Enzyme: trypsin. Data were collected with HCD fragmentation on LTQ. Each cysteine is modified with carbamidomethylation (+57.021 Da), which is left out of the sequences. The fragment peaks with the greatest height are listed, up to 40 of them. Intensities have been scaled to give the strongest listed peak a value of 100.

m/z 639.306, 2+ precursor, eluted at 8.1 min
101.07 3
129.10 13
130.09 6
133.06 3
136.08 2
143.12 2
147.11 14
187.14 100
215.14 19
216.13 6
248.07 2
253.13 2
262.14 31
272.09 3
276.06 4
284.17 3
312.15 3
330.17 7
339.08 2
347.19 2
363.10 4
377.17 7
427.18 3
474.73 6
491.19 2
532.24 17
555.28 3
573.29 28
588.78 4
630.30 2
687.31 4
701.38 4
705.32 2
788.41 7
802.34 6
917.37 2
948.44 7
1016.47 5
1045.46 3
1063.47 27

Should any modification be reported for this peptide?
Modifications to report: none.

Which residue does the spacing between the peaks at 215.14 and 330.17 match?
A difference of 115.03 is observed; it matches aspartate (D), residue mass 115.03.

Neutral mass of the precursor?
1276.597 Da, i.e. (m/z − 1.00728) × 2.

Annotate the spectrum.
y(1) 147.11, y(2) 262.14, y(3) 377.17, y(5) 573.29, y(6) 701.38, y(7) 788.41, y(8) 948.44, y(8)++ 474.73, y(9) 1063.47, y(9)++ 532.24, y(10)++ 588.78, b(2) 215.14, b(3) 330.17, b(6) 705.32, b(9) 1016.47, y(1)-H2O 129.10, y(1)-NH3 130.09, y(5)-H2O 555.28, y(9)-H2O 1045.46, b(3)-H2O 312.15, b(6)-H2O 687.31, a(2) 187.14, p-H2O++ 630.30, SK internal 216.13, CS internal 248.07, DC internal 276.06, DCS internal 363.10, PVDD internal 427.18, DCSK internal 491.19

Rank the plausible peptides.
1) TIDCSKPVDDK | confident, 99%

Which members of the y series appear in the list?
y1, y2, y3, y5, y6, y7, y8, y9 and y10.

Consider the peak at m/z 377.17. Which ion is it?
The ion y(3) gives the peak at m/z 377.17; it corresponds to the last 3 residues (DDK), charge 1+.